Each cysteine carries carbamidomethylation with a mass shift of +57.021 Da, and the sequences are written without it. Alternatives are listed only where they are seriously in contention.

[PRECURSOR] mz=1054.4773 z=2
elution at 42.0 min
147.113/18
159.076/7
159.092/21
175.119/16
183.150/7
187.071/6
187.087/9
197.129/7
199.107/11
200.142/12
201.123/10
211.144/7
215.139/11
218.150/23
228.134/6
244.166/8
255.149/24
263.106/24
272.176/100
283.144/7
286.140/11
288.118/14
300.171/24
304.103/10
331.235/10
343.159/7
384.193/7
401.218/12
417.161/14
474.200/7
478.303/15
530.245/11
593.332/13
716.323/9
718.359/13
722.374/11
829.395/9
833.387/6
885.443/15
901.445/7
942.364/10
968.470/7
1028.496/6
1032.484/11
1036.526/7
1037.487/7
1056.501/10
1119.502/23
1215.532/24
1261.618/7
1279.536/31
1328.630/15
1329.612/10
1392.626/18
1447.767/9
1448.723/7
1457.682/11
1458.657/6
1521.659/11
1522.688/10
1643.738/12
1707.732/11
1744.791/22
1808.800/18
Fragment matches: [(147.11, "y1 +K"), (218.15, "y2 +A"), (331.24, "y3 +I"), (478.30, "y4 +F"), (593.33, "y5 +D"), (722.37, "y6 +E"), (885.44, "y7 +Y"), (1032.48, "y8 +M[Oxidation]"), (1119.50, "y9 +S"), (1279.54, "y10 +C"), (1392.63, "y11 +L"), (1521.66, "y12 +E"), (1707.73, "y14 +GE"), (1808.80, "y15 +T"), (300.17, "b2 +WI"), (401.22, "b3 +T"), (716.32, "b6 +GEE"), (200.14, "y2-H2O"), (201.12, "y2-NH3"), (968.47, "y8-CH4SO"), (1215.53, "y10-CH4SO"), (1328.63, "y11-CH4SO"), (1643.74, "y14-CH4SO"), (272.18, "a2"), (159.08, "internal-TG"), (187.07, "internal-GE"), (197.13, "internal-IT-H2O"), (215.14, "internal-IT"), (288.12, "internal-TGE"), (417.16, "internal-TGEE"), (159.09, "imm(W)")]
Rank 1: WITGEELCSM[Oxidation]YEDFIAK [highly likely]
Formula: C94H138N20O31S2
Intensity explained: 62%
Bond coverage: 14 of 16
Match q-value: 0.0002
Protein match: Enolase (pdam_00014587, A0A3M6UH98)
Position in protein: 197-213
Residues the ladder does not order: W1-I2, G4-E5

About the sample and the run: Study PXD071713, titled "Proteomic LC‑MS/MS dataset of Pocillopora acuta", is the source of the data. Material from Pocillopora acuta was analysed. Sample conditions: material: whole larvae (pool of 10); time: stage 4 settler. The proteins underwent trypsin digestion. The instrument was Q Exactive HF, and the fragmentation method was HCD.